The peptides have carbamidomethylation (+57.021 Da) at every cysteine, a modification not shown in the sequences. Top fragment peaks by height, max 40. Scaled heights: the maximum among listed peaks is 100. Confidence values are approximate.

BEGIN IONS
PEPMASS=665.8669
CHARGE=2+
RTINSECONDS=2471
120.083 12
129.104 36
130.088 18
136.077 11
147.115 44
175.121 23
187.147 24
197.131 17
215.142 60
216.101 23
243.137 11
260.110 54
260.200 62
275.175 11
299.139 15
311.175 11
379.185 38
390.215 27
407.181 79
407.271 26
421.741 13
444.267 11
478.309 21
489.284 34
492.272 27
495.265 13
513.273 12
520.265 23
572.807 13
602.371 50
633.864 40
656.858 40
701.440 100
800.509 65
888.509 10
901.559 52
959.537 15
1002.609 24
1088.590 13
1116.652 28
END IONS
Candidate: EIEAGKWEIGAK (0.90)
Molecular formula: C60H95N15O19
Monoisotopic mass: 1329.6929 Da
Precursor error: +19.8 ppm
Intensity explained: 23%
Cleavages seen: 5 of 11
Measured neutral mass: 1329.719 Da
Order not fixed by the main ion series: E1-I2, G5-I9, G10-A11
Fragment matches: 129.10 y1-H2O; 130.09 y1-NH3; 147.12 y1; 215.14 a2; 243.14 b2; 275.18 y3; 520.27 b9-NH3++; 656.86 parent-H2O++; 888.51 y8; 959.54 y9; 1088.59 y10

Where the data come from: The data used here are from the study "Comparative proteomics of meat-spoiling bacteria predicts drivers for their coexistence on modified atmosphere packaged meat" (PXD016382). Sample details: material: bacterial cells; medium: meat simulation medium; time: exponential growth phase. The protease here was trypsin. Setup: Q Exactive HF-X, HCD.